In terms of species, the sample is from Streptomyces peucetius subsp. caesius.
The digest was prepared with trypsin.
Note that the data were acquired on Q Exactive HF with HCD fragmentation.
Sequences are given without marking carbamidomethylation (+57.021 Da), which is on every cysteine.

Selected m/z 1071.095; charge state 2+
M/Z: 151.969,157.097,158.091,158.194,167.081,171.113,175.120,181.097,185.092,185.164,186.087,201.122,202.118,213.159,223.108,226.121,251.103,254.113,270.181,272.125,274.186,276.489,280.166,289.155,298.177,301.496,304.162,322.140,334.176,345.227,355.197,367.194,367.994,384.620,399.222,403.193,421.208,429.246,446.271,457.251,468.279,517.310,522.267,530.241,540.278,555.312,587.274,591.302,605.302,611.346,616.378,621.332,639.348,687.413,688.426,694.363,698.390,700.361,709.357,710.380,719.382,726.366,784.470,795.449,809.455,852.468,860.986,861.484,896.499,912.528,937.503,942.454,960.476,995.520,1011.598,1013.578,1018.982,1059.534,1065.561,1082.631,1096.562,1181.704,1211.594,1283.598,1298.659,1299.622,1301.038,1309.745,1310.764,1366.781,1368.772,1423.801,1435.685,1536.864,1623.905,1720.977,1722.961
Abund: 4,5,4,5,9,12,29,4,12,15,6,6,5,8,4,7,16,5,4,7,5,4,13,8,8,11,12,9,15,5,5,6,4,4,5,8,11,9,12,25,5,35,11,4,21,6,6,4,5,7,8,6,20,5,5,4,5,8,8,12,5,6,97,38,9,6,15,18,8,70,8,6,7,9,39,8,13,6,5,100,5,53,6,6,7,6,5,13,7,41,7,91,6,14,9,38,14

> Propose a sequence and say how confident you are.
VAYSPSLGGQVAVQPAVATAVR (near certain)

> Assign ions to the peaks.
- 157.097: int(SP-28)
- 158.091: y1-17
- 167.081: int(SP-18)
- 171.113: b2
- 175.120: y1
- 185.092: int(SP)
- 186.087: int(GQ)
- 201.122: int(SL)
- 223.108: int(YS-28)
- 226.121: int(QP)
- 251.103: int(YS)
- 254.113: int(SPS-18)
- 270.181: int(VAV)
- 272.125: int(SPS)
- 274.186: y2
- 280.166: int(PSL-18)
- 298.177: int(PSL)
- 322.140: int(AYS)
- 334.176: b3
- 345.227: y3
- 355.197: int(PSLG)
- 403.193: b4-18
- 421.208: b4
- 429.246: y4-17
- 446.271: y4
- 517.310: y5
- 540.278: int(PSLGGQ)
- 587.274: b6-18
- 605.302: b6
- 616.378: y6
- 687.413: y7
- 700.361: b7-18
- 784.470: y8
- 852.468: y18-17^2
- 860.986: y18^2
- 861.484: y18^2 M+1
- 912.528: y9
- 942.454: b10-18
- 960.476: b10
- 1011.598: y10
- 1059.534: b11
- 1082.631: y11
- 1181.704: y12
- 1309.745: y13
- 1366.781: y14
- 1423.801: y15
- 1536.864: y16
- 1623.905: y17
- 1720.977: y18

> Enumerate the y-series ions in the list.
y1, y2, y3, y4, y5, y6, y7, y8, y9, y10, y11, y12, y13, y14, y15, y16, y17 and y18.

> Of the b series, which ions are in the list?
b2, b3, b4, b6, b10 and b11.

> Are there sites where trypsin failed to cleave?
Missed cleavages: none.

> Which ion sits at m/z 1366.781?
For m/z 1366.781, the assignment is y14: the last 14 residues (GQVAVQPAVATAVR), charge 1+.